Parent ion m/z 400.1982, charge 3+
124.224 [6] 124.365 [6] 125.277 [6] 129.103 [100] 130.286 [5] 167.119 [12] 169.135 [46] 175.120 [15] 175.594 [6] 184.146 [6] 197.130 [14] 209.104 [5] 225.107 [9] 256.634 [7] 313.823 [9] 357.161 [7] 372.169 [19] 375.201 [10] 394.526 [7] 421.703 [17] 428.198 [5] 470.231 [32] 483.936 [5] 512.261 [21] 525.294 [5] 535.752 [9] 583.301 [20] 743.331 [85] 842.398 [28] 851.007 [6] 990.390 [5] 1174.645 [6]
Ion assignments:
175.120 y1
375.201 y3
512.261 y4
256.634 y4²⁺
583.301 y5
743.331 y6
372.169 y6²⁺
842.398 y7
421.703 y7²⁺
470.231 y8²⁺
313.823 y8³⁺
535.752 y9²⁺
394.526 precursor-NH3³⁺
169.135 internal PV-CO
197.130 internal PV
209.104 internal AH
357.161 internal PVC(cam)
428.198 internal PVC(cam)A
Proposed peptides: {"KMPVC(cam)AHAER": "firm"}
Molecular formula: C49H83N17O14S2 | Mass error: -1.6 ppm | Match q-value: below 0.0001 | Protein match: Beta-galactosidase (LOC113504558, A0A7E5WQU6) | Location: 2278-2287 | Organism: Trichoplusia ni | Measured neutral mass: 1197.573 Da

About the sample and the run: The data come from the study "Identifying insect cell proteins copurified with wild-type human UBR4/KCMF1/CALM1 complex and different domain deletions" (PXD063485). Sample origin: Trichoplusia ni. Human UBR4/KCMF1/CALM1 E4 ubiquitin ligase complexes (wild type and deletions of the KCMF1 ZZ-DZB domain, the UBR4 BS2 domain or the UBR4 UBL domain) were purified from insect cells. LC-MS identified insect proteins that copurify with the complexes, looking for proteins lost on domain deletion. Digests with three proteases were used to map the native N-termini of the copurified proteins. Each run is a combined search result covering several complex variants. Sample conditions: strain: High Five cells; material: purified recombinant human UBR4/KCMF1/CALM1 complex with copurified insect proteins; extract: HisTrap affinity and size-exclusion purification. Proteins were proteolysed with trypsin. Acquired on Orbitrap Exploris 480 with HCD.